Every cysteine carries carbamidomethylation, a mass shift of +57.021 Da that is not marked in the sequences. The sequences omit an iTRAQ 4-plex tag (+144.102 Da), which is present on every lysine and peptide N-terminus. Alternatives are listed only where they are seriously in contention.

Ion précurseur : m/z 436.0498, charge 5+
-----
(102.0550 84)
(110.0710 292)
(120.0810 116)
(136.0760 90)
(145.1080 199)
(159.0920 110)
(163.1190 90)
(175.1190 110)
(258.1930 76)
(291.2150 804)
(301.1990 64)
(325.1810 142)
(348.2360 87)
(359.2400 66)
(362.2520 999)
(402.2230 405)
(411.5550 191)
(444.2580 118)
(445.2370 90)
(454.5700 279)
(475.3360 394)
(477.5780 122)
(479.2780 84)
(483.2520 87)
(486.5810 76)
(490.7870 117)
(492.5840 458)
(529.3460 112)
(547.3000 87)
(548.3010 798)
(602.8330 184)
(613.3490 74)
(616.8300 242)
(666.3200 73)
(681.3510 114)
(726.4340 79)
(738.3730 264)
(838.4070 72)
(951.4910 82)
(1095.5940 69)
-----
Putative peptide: LGETYKDHENIIIAK (90%)
Precursor error: -6.4 ppm; Share of listed intensity explained: 71%; Cleavages seen: 10 of 14
Fragment assignments: 102.0550: imm(E), 110.0710: imm(H), 136.0760: imm(Y), 145.1080: cleaved tag, 258.1930: b1, 291.2150: y1, 362.2520: y2, 411.5550: b8^3, 444.2580: b3, 454.5700: b9^3, 475.3360: y3, 490.7870: b6^2, 492.5840: b10^3, 548.3010: b7^2, 616.8300: b8^2, 681.3510: b9^2, 726.4340: y10-NH3^2, 738.3730: b10^2, 1095.5940: b7

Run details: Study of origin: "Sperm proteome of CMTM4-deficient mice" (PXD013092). The sample was prepared from Mus musculus. Conditions of this sample: material: sperm; itraq mix: Cmtm4 knockout and wild type. Digested with trypsin. Which instrument? Q Exactive.